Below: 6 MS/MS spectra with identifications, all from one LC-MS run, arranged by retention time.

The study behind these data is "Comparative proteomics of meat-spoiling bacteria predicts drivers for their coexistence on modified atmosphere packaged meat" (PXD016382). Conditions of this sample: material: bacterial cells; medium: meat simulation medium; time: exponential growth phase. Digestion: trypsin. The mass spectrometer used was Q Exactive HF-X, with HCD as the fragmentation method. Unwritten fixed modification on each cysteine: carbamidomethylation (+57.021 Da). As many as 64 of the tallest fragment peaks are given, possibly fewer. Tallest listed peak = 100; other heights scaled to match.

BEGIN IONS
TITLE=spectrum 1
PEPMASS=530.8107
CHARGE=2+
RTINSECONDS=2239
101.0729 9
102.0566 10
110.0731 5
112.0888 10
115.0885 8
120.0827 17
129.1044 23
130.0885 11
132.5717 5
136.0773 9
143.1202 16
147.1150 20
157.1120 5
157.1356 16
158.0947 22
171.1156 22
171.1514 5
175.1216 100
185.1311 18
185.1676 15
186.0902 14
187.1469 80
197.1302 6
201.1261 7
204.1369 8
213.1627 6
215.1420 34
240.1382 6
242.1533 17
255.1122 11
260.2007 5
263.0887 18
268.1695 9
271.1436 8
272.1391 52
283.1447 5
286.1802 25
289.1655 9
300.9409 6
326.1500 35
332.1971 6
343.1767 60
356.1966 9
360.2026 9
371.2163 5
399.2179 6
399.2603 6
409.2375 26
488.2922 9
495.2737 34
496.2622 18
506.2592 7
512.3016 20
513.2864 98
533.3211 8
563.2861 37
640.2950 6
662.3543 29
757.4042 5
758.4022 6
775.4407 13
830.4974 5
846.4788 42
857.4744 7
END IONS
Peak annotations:
  187.1469 a2+
  846.4788 y10+
  563.2861 y7+
  215.1420 b2+
  662.3543 y8+
  286.1802 b3+
  129.1044 y1-H2O+
  147.1150 y1+
  186.0902 int GAG
  775.4407 y9+
  130.0885 y1-NH3+
  268.1695 b3-H2O+
  204.1369 y2+
  506.2592 y6+
  197.1302 b2-H2O+
  332.1971 y4+
Likeliest peptide: TIALVGSSGAGK
Confidence: 99%
Lower-ranked matches: none found
Monoisotopic mass: 1059.5924 Da
Cleavages seen: 8 of 11
Order not fixed by the main ion series: T1-I2, G9-A10

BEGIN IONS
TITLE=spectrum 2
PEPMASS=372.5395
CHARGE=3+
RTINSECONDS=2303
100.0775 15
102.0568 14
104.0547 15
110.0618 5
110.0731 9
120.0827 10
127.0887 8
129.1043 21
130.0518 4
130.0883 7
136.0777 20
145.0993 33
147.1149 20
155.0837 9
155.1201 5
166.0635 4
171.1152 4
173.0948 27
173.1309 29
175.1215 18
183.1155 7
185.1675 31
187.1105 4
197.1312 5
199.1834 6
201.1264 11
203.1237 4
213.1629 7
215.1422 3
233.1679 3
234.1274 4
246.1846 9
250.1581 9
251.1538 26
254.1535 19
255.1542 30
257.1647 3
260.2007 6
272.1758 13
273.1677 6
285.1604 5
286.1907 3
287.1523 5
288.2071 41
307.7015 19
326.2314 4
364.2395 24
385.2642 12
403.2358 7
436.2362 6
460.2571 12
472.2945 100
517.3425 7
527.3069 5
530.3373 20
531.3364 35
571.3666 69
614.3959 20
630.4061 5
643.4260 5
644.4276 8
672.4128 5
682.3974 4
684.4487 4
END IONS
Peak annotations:
  288.2071 y2+
  255.1542 b4-H2O++
  251.1538 b2+
  364.2395 b3+
  136.0777 imm(Y)
  175.1215 y1+
  102.0568 imm(E)
  460.2571 y4+
  110.0731 imm(H)
  403.2358 y3+
  527.3069 b4+
Likeliest peptide: IHIYEGDLR
Confidence: 99%
Lower-ranked matches: none found
Monoisotopic mass: 1114.5771 Da
Cleavages seen: 7 of 8
Order not fixed by the main ion series: I1-H2

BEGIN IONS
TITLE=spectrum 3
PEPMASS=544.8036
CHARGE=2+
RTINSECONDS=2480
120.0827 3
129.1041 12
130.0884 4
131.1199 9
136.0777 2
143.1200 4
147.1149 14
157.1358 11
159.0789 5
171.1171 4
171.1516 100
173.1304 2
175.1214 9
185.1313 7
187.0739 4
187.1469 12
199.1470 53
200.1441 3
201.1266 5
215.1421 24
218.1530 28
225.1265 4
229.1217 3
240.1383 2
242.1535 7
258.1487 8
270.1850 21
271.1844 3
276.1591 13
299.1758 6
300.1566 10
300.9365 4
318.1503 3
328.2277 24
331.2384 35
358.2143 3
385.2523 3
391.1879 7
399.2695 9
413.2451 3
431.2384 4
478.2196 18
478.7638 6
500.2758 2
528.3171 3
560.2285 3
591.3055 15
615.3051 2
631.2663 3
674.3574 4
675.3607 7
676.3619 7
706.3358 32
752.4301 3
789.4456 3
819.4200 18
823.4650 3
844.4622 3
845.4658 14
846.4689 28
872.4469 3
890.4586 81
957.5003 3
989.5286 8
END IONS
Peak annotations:
  171.1516 a2+
  890.4586 y8+
  199.1470 b2+
  706.3358 y6+
  270.1850 b3+
  478.2196 y4+
  819.4200 y7+
  591.3055 y5+
  147.1149 y1+
  276.1591 y2+
  129.1041 y1-H2O+
  157.1358 int AI-CO
  258.1487 y2-H2O+
  989.5286 y9+
  185.1313 int AI
  391.1879 y3+
  201.1266 int IS
  130.0884 y1-NH3+
  171.1171 int VA
  143.1200 int VA-CO
  229.1217 int ID
  413.2451 int AIDI
  872.4469 y8-H2O+
  173.1304 int IS-CO
Likeliest peptide: VVAIDISDEK
Confidence: 99%
Lower-ranked matches: none found
Monoisotopic mass: 1087.5761 Da
Cleavages seen: 9 of 9
Order not fixed by the main ion series: none

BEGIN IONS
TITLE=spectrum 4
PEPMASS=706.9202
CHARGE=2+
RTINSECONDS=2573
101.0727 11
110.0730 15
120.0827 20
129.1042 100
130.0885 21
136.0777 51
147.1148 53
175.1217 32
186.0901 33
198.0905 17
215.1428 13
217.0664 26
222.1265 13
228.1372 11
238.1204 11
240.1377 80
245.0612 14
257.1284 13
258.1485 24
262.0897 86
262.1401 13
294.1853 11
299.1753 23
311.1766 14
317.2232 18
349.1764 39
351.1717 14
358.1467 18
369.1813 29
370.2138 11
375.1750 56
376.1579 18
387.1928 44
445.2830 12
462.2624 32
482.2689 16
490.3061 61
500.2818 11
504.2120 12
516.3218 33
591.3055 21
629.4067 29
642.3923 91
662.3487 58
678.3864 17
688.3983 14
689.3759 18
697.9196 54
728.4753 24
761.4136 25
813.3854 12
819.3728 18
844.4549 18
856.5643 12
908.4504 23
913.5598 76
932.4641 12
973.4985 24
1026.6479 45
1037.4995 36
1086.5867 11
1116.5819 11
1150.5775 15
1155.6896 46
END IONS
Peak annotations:
  129.1042 y1-H2O+
  642.3923 y12++
  240.1377 b2-H2O+
  913.5598 y9+
  697.9196 prec-H2O++
  147.1148 y1+
  1155.6896 y11+
  1026.6479 y10+
  387.1928 b3+
  516.3218 y5+
  369.1813 b3-H2O+
  629.4067 y6+
  258.1485 b2+
  728.4753 y7+
  299.1753 int LGQ
  130.0885 y1-NH3+
  317.2232 y3+
  482.2689 b4-H2O+
  257.1284 int AQG
  445.2830 y4+
  370.2138 int IAQG
  500.2818 b4+
  101.0727 imm(Q)
Likeliest peptide: EKELGQVIAQGIK
Confidence: 99%
Lower-ranked matches: none found
Monoisotopic mass: 1411.8035 Da
Cleavages seen: 10 of 12
From protein: DNA mismatch repair protein MutL (mutL, A0A2X0S420)
Taxon: Brochothrix thermosphacta
Order not fixed by the main ion series: G5-Q6, G11-I12
Probable second peptide in the scan: M(ox)NLEM(ox)VAELSDK, 2+, precursor 706.34. Ions: b2+ 262.0897, y3+ 349.1764, b3+ 375.1750, y4+ 462.2624, y5+ 591.3055, y6+ 662.3487, y7+ 761.4136, y8+ 908.4504, y9+ 1037.4995, y10+ 1150.5775

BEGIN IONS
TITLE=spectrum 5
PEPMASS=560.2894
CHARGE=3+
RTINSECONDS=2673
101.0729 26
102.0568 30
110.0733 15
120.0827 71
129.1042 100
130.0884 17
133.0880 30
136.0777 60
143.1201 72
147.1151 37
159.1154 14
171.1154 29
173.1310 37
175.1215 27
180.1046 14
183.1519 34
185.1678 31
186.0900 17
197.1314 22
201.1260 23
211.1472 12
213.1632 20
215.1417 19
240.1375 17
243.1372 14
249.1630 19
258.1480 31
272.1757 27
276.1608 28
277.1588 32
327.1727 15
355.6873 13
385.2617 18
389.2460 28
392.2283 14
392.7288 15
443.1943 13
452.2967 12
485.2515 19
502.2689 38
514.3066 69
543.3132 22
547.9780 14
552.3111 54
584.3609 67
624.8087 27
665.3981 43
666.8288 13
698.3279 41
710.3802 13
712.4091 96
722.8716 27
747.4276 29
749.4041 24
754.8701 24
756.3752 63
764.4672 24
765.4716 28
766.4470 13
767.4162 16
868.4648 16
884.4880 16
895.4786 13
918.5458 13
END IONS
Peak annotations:
  143.1201 a2+
  120.0827 imm(F)
  584.3609 y5+
  136.0777 imm(Y)
  698.3279 y11++
  747.4276 y6+
  171.1154 b2+
  722.8716 y12-CH4SO++
  175.1215 y1+
  624.8087 y10++
  101.0729 imm(Q)
  754.8701 y12++
  884.4880 y7+
  110.0733 imm(H)
Likeliest peptide: AVIM(ox)GCFHYPAQLR
Confidence: 90%
Lower-ranked matches: none found
Monoisotopic mass: 1677.8120 Da
Cleavages seen: 7 of 13
From protein: Probable septum site-determining protein MinC (minC, A0A291KD65)
Taxon: Brochothrix thermosphacta
Order not fixed by the main ion series: A1-V2, G5-F7, P10-L13

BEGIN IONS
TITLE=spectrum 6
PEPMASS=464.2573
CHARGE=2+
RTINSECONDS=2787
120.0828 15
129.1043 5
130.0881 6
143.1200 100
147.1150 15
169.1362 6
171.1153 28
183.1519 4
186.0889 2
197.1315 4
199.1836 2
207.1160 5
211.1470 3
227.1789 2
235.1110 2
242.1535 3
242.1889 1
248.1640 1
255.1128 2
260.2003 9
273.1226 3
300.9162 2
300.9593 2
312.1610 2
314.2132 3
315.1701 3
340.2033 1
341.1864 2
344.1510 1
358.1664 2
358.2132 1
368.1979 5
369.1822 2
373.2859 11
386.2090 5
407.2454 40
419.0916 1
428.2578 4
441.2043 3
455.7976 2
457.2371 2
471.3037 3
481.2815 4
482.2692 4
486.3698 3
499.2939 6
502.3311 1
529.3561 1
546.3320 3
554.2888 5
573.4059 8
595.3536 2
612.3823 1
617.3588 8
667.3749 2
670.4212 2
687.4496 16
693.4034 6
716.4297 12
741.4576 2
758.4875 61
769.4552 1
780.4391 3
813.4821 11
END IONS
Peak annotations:
  147.1150 y1+
  120.0828 imm(F)
  130.0881 y1-NH3+
  693.4034 y7+
  207.1160 a2+
  129.1043 y1-H2O+
  780.4391 y8+
  546.3320 y6+
  471.3037 y5-H2O+
  235.1110 b2+
  248.1640 y2+
Likeliest peptide: FSFGAGLTK
Confidence: 90%
Lower-ranked matches: none found
Monoisotopic mass: 926.4862 Da
Cleavages seen: 5 of 8
Order not fixed by the main ion series: G4-L7
Probable second peptide in the scan: LPVDEIIK, 2+, precursor 463.79. Ions: b2+ 211.1470, y2+ 260.2003, y3+ 373.2859, y4+ 502.3311, b5+ 554.2888, y5+ 617.3588, b6+ 667.3749, y6+ 716.4297, y7+ 813.4821